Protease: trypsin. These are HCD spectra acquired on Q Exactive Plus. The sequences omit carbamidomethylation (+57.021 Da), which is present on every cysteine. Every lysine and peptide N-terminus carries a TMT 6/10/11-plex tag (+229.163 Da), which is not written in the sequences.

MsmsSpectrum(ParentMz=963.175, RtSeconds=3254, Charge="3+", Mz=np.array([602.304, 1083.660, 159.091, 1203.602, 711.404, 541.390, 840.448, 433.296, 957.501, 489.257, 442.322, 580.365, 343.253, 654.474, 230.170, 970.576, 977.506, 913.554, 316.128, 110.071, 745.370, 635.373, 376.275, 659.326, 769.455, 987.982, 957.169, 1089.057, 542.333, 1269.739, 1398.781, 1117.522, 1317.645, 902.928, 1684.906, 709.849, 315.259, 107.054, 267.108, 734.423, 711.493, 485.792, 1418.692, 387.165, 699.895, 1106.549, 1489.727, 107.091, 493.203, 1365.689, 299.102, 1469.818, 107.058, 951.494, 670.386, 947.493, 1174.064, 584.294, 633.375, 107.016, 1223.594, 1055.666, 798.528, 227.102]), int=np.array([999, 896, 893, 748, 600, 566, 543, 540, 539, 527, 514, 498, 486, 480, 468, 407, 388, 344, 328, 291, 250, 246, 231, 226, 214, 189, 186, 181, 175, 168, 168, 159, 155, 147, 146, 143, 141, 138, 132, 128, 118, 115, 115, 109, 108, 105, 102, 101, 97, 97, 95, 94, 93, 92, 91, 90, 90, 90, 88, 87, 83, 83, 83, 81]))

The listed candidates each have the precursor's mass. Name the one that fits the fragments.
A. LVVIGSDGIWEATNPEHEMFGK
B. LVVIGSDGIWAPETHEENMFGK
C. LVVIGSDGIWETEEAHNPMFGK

Candidate A, LVVIGSDGIWEATNPEHEMFGK. Compare the matched b and y ions: 35 for A, 20 for B and 23 for C.

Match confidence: confident
Fragment matches:
110.07 → immonium H
159.09 → immonium W
227.10 → PE internal
230.17 → tag ion
267.11 → EH internal
315.26 → a1
316.13 → WE internal
343.25 → b1
376.28 → y1
387.17 → WEA internal
433.30 → y2
442.32 → b2
489.26 → y6^2
493.20 → PEHE internal
541.39 → b3
580.37 → y3
602.30 → y8^2
654.47 → b4
659.33 → y9^2
709.85 → y10^2
711.40 → y4
711.49 → b5
745.37 → y11^2
798.53 → b6
840.45 → y5
902.93 → y13^2
913.55 → b7
957.17 → p-H2O^3
957.50 → p-NH3^3
970.58 → b8
977.51 → y6
987.98 → y15^2
1055.67 → a9
1083.66 → b9
1089.06 → b18^2
1106.55 → y7
1117.52 → y18^2
1174.06 → y19^2
1203.60 → y8
1223.59 → y20^2
1269.74 → b10
1317.65 → y9
1398.78 → b11
1418.69 → y10
1469.82 → b12
1489.73 → y11
1684.91 → b14